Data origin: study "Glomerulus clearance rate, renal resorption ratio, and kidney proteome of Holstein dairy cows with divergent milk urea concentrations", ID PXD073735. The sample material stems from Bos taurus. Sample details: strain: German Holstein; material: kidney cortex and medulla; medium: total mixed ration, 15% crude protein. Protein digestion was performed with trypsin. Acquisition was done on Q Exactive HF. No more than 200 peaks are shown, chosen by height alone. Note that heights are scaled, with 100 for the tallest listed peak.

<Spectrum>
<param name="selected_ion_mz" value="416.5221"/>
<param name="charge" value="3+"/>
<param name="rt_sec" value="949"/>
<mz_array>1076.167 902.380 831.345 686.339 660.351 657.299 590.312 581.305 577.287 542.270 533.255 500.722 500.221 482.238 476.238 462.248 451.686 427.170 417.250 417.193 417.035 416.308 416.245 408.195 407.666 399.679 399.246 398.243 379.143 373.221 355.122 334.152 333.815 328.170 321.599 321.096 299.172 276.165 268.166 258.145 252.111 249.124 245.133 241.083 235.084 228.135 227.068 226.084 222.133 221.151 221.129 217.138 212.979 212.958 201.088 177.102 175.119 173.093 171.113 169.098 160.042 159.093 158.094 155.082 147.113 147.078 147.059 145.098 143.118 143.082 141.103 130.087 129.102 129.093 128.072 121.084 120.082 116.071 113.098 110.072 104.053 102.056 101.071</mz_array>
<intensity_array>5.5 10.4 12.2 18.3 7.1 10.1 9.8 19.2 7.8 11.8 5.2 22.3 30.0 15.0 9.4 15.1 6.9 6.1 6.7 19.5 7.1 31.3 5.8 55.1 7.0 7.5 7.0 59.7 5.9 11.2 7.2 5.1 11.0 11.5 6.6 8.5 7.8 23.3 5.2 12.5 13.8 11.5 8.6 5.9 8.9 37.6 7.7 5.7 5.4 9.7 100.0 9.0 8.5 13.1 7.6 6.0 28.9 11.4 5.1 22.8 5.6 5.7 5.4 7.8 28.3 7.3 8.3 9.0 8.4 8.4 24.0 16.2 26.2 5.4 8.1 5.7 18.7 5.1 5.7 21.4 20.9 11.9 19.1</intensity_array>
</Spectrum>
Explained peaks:
m/z 147.113: y1+ +K
m/z 542.270: y5+
m/z 657.299: y6+ +D
m/z 831.345: y7+ +C(pam)
m/z 902.380: y8+ +A
m/z 500.221: y9++ +P
m/z 333.815: y9+++
m/z 249.124: b2+ +TF
m/z 129.102: y1-H2O+
m/z 130.087: y1-NH3+
m/z 407.666: y7-NH3++
m/z 328.170: b3-H2O+
m/z 221.129: a2+
m/z 110.072: imm. H
m/z 120.082: imm. F
m/z 222.133: a2+ isotope
m/z 334.152: y9+++ isotope
m/z 500.722: y9++ isotope
Ranked matches:
- TFPAC(pam)DGSHNK - 99%
Mods: propionamide on C5
Elemental formula: C52H78N16O18S
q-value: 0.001
Protein match: CDGSH iron-sulfur domain-containing protein 2 (CISD2, Q05B71)
Precursor neutral mass: 1246.544 Da
Residues whose order the peaks leave open: T1-F2, G7-N10